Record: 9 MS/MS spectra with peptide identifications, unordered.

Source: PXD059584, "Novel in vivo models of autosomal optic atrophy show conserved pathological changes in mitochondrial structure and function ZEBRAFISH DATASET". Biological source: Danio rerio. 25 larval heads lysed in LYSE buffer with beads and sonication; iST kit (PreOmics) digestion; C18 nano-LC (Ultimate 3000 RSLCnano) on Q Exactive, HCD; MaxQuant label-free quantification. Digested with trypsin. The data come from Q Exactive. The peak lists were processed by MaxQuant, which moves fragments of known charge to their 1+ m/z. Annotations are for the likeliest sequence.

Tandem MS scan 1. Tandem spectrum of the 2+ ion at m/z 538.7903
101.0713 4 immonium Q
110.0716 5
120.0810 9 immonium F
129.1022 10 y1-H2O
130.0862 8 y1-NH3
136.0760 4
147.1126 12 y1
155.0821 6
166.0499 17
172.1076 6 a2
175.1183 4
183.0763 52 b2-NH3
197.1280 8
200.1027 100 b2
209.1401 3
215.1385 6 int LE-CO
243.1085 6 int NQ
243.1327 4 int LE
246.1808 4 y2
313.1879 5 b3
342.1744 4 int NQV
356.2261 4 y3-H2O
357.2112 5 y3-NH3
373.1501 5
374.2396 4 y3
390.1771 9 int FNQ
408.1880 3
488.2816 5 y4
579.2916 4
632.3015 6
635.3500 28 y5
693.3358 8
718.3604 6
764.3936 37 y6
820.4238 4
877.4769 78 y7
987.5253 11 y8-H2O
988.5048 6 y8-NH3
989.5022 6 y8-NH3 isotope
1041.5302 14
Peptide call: AQLEFNQVK
Estimated confidence: near certain

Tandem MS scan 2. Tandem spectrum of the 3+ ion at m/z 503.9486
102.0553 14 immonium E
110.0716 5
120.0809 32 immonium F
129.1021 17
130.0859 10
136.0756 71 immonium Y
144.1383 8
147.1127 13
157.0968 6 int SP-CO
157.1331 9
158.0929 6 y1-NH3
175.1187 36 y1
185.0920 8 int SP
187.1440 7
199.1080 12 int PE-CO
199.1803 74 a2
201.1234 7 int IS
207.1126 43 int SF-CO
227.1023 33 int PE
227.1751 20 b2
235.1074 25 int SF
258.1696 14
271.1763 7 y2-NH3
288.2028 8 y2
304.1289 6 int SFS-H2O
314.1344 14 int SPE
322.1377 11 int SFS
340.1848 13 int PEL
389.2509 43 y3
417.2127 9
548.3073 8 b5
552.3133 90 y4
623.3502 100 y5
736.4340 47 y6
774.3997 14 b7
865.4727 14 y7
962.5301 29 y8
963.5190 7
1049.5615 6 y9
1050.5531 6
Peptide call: LISFSPELAYTIR
Estimated confidence: near certain

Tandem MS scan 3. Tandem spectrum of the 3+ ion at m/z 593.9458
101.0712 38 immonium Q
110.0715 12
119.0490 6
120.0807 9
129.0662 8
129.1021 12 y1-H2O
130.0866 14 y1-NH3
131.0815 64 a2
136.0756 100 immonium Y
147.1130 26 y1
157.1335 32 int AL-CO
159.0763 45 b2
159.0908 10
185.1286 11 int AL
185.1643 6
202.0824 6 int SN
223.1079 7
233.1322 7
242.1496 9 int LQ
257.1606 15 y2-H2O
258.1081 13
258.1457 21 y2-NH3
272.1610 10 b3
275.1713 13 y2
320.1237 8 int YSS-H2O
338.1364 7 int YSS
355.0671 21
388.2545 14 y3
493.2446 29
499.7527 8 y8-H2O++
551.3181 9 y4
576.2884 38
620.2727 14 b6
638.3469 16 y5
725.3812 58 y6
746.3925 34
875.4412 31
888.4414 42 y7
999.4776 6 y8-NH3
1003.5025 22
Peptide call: SALSNM[Oxidation]GSQYSSYLQK
Estimated confidence: near certain

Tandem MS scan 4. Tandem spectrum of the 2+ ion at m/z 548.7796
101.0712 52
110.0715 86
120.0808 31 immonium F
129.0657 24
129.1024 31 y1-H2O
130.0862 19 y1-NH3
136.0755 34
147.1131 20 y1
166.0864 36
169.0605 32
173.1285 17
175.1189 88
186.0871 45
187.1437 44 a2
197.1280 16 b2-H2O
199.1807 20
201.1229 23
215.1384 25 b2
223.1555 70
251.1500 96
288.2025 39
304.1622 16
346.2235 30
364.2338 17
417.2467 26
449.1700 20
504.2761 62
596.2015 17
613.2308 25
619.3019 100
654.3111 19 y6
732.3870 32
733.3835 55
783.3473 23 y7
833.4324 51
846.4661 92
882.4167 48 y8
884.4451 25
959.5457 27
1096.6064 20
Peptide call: LTVEESSGFK
Estimated confidence: very likely

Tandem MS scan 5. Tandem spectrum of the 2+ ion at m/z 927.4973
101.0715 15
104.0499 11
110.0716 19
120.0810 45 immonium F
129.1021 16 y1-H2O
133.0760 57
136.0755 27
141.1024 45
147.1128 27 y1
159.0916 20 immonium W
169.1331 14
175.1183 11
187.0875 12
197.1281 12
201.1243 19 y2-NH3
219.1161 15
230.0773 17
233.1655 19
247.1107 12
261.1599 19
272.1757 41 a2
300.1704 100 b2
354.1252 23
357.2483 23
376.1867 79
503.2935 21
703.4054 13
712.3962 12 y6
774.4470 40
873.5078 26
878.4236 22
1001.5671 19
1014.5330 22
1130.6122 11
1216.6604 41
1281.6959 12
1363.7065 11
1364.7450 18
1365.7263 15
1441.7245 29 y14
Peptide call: IWISNGGTAEIFTVFAK
Estimated confidence: very likely

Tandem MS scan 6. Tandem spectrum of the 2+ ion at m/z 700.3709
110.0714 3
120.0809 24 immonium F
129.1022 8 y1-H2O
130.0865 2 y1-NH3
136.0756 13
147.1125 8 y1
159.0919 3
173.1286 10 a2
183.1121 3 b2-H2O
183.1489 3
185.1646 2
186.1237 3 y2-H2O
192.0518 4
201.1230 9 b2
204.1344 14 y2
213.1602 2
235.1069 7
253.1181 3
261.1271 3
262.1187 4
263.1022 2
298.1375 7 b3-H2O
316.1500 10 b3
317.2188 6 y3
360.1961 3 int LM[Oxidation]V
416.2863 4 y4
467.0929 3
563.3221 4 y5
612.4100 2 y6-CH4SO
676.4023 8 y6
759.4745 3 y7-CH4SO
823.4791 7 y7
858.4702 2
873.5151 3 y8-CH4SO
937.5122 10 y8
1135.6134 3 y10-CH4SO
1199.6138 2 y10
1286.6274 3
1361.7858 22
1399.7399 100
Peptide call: LSDFNFLM[Oxidation]VLGK
Estimated confidence: near certain

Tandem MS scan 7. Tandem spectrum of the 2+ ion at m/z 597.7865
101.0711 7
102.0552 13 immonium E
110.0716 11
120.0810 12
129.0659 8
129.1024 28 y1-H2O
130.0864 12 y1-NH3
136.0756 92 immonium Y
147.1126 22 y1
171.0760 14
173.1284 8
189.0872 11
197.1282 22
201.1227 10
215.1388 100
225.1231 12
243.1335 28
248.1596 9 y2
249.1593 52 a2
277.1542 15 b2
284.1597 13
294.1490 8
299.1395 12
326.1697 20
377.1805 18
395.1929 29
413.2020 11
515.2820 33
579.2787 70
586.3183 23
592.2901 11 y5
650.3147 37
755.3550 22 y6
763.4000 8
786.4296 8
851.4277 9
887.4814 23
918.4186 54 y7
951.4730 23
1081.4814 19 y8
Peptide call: IYYYNTETK
Estimated confidence: near certain

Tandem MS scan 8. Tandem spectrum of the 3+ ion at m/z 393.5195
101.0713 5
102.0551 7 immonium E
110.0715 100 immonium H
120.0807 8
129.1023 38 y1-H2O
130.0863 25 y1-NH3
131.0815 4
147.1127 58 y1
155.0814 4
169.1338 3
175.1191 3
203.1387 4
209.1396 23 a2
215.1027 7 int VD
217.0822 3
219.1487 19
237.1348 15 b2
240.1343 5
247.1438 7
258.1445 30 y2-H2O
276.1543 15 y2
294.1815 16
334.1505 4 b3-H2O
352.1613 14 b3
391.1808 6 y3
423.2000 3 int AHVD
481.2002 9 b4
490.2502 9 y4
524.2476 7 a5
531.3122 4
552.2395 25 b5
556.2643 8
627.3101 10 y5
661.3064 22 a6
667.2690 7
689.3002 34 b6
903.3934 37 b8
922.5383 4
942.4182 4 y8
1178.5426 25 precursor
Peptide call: HVDEAHVDEK
Estimated confidence: near certain

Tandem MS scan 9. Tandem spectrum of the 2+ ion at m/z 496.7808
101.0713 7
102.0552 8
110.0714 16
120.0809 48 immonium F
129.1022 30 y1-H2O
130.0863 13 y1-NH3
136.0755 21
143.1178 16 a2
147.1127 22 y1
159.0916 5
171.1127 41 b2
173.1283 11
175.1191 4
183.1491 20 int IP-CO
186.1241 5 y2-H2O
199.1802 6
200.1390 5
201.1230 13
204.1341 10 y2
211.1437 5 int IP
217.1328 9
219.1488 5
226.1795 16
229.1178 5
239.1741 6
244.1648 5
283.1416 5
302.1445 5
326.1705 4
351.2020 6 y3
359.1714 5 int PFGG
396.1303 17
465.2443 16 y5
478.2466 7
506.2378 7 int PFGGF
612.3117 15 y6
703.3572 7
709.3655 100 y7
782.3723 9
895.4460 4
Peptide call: VAIPFGGFGK
Estimated confidence: near certain